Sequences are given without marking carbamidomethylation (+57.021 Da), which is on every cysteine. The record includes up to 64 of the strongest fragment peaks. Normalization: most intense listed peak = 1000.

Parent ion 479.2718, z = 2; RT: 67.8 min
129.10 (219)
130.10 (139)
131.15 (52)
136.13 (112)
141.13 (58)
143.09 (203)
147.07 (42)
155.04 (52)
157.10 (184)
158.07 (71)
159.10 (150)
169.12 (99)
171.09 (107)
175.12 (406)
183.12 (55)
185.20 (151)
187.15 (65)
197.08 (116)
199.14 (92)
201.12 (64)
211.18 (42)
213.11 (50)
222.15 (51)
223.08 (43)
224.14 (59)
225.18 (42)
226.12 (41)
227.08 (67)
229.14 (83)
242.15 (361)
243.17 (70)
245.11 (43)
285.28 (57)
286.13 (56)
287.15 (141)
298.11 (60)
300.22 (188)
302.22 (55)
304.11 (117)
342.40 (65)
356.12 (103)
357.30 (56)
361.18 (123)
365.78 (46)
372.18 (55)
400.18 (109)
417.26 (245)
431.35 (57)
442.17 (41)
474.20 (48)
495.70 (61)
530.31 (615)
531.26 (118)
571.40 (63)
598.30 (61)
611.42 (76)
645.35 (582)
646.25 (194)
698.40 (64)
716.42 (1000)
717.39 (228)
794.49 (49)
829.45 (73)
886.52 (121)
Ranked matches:
- AGLADLIER (prob. 99%)
Mods: none
Matched intensity: 58%
Bonds covered: 8 of 8
Organism: Mycolicibacterium smegmatis
Precursor neutral mass: 956.529 Da
Order not fixed by the main ion series: none
Peak annotations:
129.10  b2
157.10  y1-H2O
175.12  y1
224.14  b3-H2O
242.15  b3
287.15  y2-NH3
304.11  y2
400.18  y3-NH3 or a5
417.26  y3
530.31  y4
531.26  y4 isotope
645.35  y5
646.25  y5 isotope
698.40  y6-H2O
716.42  y6
717.39  y6 isotope
829.45  y7
886.52  y8

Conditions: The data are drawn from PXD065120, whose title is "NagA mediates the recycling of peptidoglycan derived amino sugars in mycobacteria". Species sampled: Mycolicibacterium smegmatis. Protease for the digest: trypsin. Spectra from Orbitrap Fusion. Fragment masses are of low resolution, good to about 0.5 m/z.